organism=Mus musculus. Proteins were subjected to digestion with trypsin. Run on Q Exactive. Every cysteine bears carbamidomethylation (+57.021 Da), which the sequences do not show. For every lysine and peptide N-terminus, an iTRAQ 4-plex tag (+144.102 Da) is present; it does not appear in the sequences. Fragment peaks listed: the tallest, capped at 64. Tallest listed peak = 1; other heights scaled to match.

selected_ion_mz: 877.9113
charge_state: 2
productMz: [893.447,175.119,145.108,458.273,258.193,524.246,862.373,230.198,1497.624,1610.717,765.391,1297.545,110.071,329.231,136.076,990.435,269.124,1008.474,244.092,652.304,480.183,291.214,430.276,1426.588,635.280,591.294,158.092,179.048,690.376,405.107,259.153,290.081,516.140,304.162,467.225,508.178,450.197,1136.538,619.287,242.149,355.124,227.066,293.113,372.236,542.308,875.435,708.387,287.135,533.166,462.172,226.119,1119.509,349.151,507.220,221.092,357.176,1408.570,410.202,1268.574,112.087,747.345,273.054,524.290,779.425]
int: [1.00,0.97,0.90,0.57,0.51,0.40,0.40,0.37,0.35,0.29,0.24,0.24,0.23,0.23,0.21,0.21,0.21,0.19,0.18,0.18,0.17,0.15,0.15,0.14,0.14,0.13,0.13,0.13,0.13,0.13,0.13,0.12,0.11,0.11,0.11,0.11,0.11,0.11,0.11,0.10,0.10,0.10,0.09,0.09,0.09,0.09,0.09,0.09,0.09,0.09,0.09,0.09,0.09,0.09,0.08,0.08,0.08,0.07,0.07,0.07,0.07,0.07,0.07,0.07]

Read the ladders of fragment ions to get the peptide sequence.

The precursor sits at m/z 877.9113 with charge 2+, so the neutral mass is 1753.808 Da.

For the y series, read from the C-terminus and start from water plus a proton (19.018):
y1 175.119: +156.101 = R
y2 304.162: +129.043 = E
y3 467.225: +163.063 = Y
y4 524.246: +57.021 = G
y5 652.304: +128.058 = Q
y6 765.391: +113.087 = L/I
y7 893.447: +128.056 = Q
y8 1008.474: +115.027 = D
y10 1297.545: +289.071 = a gap consistent with C(+57.02) + E
y11 1426.588: +129.043 = E
y12 1497.624: +71.036 = A
Difference between MH+ and the last y ion: 257.19 = L/I with the terminal +144.10

Start at 1.007 (a proton) and follow the b series from the N-terminus:
b1 258.193: +257.186 = L/I with the terminal +144.10
b2 329.231: +71.038 = A
b3 458.273: +129.042 = E
b5 747.345: +289.072 = a gap consistent with C(+57.02) + E
b6 862.373: +115.028 = D
b7 990.435: +128.062 = Q

Together the steps give LAE[289.072 Da]DQLQGYER, with each open stretch written as its mass. I and L are not distinguished.

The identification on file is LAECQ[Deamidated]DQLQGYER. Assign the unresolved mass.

- C[Carbamidomethyl]Q[Deamidated]: calculated 289.073, observed 289.072
The peptide's calculated mass is 1753.806 Da.

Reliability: 99%
Matched peaks:
112.087 imm R-NH3
136.076 imm Y
145.108 whole tag
158.092 y1-NH3
175.119 y1
221.092 GY internal
230.198 a1
242.149 QL internal
244.092 DQ internal
258.193 b1
287.135 y2-NH3
290.081 EC internal
293.113 YE internal
304.162 y2
329.231 b2
349.151 QGY internal
357.176 DQL internal
405.107 CQ[Deamidated]D internal
430.276 a3
450.197 y3-NH3
458.273 b3
467.225 y3
507.220 y4-NH3
524.246 y4
533.166 CQ[Deamidated]DQ internal
635.280 y5-NH3
652.304 y5
747.345 b5
765.391 y6
862.373 b6
875.435 y7-H2O
893.447 y7
990.435 b7
1008.474 y8
1119.509 y9-H2O
1297.545 y10
1408.570 y11-H2O
1426.588 y11
1497.624 y12